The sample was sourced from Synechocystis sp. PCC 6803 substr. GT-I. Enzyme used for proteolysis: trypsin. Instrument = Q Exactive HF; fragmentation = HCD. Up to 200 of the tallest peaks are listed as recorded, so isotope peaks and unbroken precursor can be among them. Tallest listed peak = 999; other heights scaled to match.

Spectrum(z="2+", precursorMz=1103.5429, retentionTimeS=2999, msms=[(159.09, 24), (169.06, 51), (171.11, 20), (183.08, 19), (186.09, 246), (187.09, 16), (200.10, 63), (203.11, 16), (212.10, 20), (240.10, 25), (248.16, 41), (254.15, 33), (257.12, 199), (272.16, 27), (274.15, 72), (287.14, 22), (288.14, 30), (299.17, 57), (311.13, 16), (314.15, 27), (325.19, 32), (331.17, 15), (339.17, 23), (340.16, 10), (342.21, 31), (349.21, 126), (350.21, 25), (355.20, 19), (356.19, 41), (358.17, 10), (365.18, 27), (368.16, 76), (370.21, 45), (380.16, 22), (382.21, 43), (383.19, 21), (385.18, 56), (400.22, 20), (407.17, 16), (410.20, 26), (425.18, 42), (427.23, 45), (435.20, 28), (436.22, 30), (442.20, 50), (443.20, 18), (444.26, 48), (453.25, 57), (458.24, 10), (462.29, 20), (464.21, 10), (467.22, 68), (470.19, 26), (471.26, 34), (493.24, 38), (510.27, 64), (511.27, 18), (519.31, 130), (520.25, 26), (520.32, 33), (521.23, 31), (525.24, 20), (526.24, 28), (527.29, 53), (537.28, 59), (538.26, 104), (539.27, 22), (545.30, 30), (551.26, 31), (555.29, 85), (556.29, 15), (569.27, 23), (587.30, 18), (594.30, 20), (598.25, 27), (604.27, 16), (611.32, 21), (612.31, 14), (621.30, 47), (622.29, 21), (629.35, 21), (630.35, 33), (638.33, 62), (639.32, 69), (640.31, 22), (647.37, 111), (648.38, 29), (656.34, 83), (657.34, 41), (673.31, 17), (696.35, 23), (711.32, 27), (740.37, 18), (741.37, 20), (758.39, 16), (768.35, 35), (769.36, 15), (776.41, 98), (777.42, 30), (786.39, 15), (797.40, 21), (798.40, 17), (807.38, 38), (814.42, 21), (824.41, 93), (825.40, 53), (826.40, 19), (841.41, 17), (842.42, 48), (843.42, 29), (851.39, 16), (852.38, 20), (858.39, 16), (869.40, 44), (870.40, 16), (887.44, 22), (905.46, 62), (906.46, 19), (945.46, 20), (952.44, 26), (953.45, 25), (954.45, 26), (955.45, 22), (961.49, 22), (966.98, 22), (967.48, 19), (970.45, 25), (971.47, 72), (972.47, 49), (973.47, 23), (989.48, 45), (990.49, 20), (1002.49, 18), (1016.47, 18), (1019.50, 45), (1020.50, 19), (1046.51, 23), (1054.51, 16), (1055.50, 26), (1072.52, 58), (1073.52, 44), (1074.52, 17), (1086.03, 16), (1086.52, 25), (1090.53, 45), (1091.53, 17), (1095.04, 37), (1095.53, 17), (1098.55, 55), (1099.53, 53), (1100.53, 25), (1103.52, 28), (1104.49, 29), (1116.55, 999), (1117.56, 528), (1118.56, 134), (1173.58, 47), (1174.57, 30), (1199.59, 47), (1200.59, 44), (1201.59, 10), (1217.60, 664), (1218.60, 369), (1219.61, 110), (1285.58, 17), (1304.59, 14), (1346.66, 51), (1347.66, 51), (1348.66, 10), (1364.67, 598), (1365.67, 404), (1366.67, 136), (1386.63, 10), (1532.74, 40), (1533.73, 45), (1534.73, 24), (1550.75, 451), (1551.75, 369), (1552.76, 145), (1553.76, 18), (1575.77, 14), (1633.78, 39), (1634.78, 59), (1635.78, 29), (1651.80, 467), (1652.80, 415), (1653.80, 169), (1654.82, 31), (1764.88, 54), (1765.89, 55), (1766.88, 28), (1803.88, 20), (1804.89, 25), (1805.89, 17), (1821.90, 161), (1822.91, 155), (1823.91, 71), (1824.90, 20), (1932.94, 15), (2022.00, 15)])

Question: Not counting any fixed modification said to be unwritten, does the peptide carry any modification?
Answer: Negative.

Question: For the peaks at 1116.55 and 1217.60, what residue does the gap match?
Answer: Subtraction gives 101.05, which matches the residue mass of threonine (T) (101.05).

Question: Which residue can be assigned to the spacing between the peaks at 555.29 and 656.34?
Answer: The gap equals 101.05 and corresponds to threonine (T), which has a residue mass of 101.05.

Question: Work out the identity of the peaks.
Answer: 1116.55 -> y10; 1217.60 -> y11; 1364.67 -> y12; 1117.56 -> y10 isotope; 1651.80 -> y14; 1550.75 -> y13; 1652.80 -> y14 isotope; 1365.67 -> y12 isotope; 1218.60 -> y11 isotope; 1551.75 -> y13 isotope; 186.09 -> b2; 257.12 -> b3; 1653.80 -> y14 2nd isotope; 1821.90 -> y16; 1822.91 -> y16 isotope; 1552.76 -> y13 2nd isotope; 1366.67 -> y12 2nd isotope; 1118.56 -> y10 2nd isotope; 519.31 -> y5; 349.21 -> y3; 647.37 -> y6; 1219.61 -> y11 2nd isotope; 538.26 -> b6-NH3; 776.41 -> y7; 824.41 -> b8-H2O; 555.29 -> b6; 656.34 -> b7; 368.16 -> b4-NH3; 971.47 -> b9-H2O; 1823.91 -> y16 2nd isotope; 200.10 -> internal QA; 638.33 -> b7-H2O; 905.46 -> y8; 1634.78 -> y14-NH3; 537.28 -> b6-H2O; 1072.52 -> b10-H2O; 299.17 -> internal QGL; 385.18 -> b4; 1765.89 -> y15 isotope; 1098.55 -> y10-H2O; 1764.88 -> y15; 527.29 -> a6; 1099.53 -> y10-NH3; 825.40 -> b8-H2O isotope; 169.06 -> b2-NH3; 1346.66 -> y12-H2O; 1347.66 -> y12-H2O isotope; 442.20 -> b5; 972.47 -> b9-H2O isotope; 842.42 -> b8; 1199.59 -> y11-H2O; 1019.50 -> y9; 1090.53 -> b10; 370.21 -> internal AQGL; 989.48 -> b9; 1533.73 -> y13-NH3; 1073.52 -> b10-H2O isotope; 1200.59 -> y11-H2O isotope; 425.18 -> b5-NH3; 248.16 -> y2; 657.34 -> b7 isotope; 1532.74 -> y13-H2O; 1633.78 -> y14-H2O; 1095.04 -> prec-NH3++; 520.32 -> y5 isotope; 630.35 -> y6-NH3; 254.15 -> internal GLT-H2O; 1654.82 -> y14 3rd isotope; 777.42 -> y7 isotope; 288.14 -> internal TW; 648.38 -> y6 isotope; 1635.78 -> y14-NH3 isotope; 843.42 -> b8 isotope; 435.20 -> internal TWF; 1766.88 -> y15 2nd isotope; 272.16 -> internal GLT; 598.25 -> internal PNEEQ; 470.19 -> internal PNEE; 240.10 -> b3-NH3; 350.21 -> y3 isotope; 1100.53 -> y10-NH3 isotope; 1804.89 -> y16-NH3; 1534.73 -> y13-NH3 isotope; 159.09 -> immonium W; 973.47 -> b9-H2O 2nd isotope; 961.49 -> a9; 539.27 -> b6-NH3 isotope; 887.44 -> y8-H2O; 814.42 -> a8; 462.29 -> y4; 400.22 -> internal QGLT; 171.11 -> internal GL; 990.49 -> b9 isotope; 1803.88 -> y16-H2O; 212.10 -> internal PN; 1020.50 -> y9 isotope; 906.46 -> y8 isotope; 1553.76 -> y13 3rd isotope; 443.20 -> b5 isotope; 1805.89 -> y16-NH3 isotope; 1074.52 -> b10-H2O 2nd isotope; 1091.53 -> b10 isotope; 1095.53 -> prec-NH3++ isotope; 187.09 -> b2 isotope; 556.29 -> b6 isotope; 1932.94 -> y17-NH3; 1348.66 -> y12-H2O 2nd isotope; 1201.59 -> y11-H2O 2nd isotope; 458.24 -> internal GLTW

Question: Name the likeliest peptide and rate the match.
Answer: GQAQGLTWFTPNEEQGLTTK
P(correct): 99%

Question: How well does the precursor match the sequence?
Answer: Theoretical m/z = 1103.5424, thus error = +0.5 ppm.

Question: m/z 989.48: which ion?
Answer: m/z 989.48 = b9; the first 9 residues (GQAQGLTWF), charge 1+.